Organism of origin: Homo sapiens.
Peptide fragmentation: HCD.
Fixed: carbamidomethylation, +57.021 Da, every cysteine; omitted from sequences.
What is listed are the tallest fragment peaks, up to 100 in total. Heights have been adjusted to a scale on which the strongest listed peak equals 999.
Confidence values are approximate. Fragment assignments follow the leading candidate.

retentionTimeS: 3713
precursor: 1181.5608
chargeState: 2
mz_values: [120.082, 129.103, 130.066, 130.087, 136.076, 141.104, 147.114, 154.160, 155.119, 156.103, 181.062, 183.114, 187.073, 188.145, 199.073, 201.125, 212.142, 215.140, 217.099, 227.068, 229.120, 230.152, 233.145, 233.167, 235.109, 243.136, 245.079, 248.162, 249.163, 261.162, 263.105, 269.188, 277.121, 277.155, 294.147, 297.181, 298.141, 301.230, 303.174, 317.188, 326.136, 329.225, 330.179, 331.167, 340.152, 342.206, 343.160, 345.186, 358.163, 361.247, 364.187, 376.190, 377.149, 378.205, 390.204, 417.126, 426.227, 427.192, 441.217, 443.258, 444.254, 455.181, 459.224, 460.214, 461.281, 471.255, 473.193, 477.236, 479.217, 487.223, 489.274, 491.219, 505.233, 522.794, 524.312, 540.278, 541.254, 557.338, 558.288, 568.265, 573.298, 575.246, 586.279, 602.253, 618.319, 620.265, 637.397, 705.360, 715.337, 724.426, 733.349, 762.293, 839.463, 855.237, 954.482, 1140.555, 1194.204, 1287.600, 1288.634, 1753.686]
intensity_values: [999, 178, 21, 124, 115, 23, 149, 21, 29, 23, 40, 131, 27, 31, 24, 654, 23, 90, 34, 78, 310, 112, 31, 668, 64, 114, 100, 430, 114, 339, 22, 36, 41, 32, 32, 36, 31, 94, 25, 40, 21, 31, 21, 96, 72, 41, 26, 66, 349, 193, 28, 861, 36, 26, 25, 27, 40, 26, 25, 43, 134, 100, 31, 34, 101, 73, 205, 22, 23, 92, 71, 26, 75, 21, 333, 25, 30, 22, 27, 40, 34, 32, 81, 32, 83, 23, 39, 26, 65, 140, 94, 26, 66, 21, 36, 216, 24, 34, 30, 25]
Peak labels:
| m/z | ion |
|---|---|
| 147.11 | y(1) +K |
| 248.16 | y(2) +T |
| 361.25 | y(3) +I |
| 524.31 | y(4) +Y |
| 637.40 | y(5) +L |
| 724.43 | y(6) +S |
| 839.46 | y(7) +D |
| 954.48 | y(8) +D |
| 1140.56 | y(10) +GE |
| 261.16 | b(2) +FL |
| 376.19 | b(3) +D |
| 489.27 | b(4) +L |
| 618.32 | b(5) +E |
| 733.35 | b(6) +D |
| 129.10 | y(1)-H2O |
| 130.09 | y(1)-NH3 |
| 230.15 | y(2)-H2O |
| 715.34 | b(6)-H2O |
| 233.17 | a(2) |
| 461.28 | a(4) |
| 183.11 | int SL-H2O |
| 187.07 | int GE |
| 201.13 | int SL |
| 215.14 | int IT |
| 227.07 | int ED-H2O |
| 229.12 | int LD |
| 235.11 | int DF-CO |
| 243.14 | int LE |
| 245.08 | int ED |
| 249.16 | int LY-CO |
| 263.11 | int DF |
| 277.16 | int LY |
| 340.15 | int DLE-H2O |
| 342.21 | int LDL |
| 358.16 | int DLE |
| 364.19 | int SLY |
| 377.15 | int NDF |
| 378.21 | int YIT |
| 417.13 | int GEDD |
| 473.19 | int DLED |
| 479.22 | int DSLY |
| 120.08 | F immonium |
| 136.08 | Y immonium |
Proposed peptides: {"FLDLEDINDFGEDDSLYITK": "very strong, 99%"}
Molecular formula: C106H156N22O39
Precursor mass error: +7.2 ppm
Explained intensity: 78%
Backbone bonds with an ion: 14 of 19
Source protein: Follistatin-related protein 4 (FSTL4, Q6MZW2)
Location: 291-310
Protein's organism: Homo sapiens
Precursor neutral mass: 2361.107 Da